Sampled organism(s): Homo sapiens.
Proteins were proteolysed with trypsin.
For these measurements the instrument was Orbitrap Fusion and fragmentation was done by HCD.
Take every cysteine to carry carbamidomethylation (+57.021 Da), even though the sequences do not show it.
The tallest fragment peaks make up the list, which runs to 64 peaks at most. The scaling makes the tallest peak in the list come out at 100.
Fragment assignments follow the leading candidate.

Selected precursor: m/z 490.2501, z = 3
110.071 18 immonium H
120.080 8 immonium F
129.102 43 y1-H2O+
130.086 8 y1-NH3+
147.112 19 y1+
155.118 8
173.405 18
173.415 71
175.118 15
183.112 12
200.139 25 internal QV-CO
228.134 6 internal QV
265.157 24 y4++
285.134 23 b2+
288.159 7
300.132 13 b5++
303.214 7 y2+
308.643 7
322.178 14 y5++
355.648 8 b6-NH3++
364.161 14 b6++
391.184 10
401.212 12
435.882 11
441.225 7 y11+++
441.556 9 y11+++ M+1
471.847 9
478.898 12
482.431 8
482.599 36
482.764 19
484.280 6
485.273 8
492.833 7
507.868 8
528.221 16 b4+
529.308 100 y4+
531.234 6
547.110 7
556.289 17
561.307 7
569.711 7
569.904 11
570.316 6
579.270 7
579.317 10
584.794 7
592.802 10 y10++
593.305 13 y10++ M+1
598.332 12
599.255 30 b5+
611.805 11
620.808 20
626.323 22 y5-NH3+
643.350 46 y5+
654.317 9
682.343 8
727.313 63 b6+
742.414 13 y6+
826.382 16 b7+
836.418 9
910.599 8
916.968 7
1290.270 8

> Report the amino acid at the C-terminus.
K, that is, lysine.

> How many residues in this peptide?
It contains 12 residues.

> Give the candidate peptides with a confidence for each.
1) FHNEAQVNPERK	99%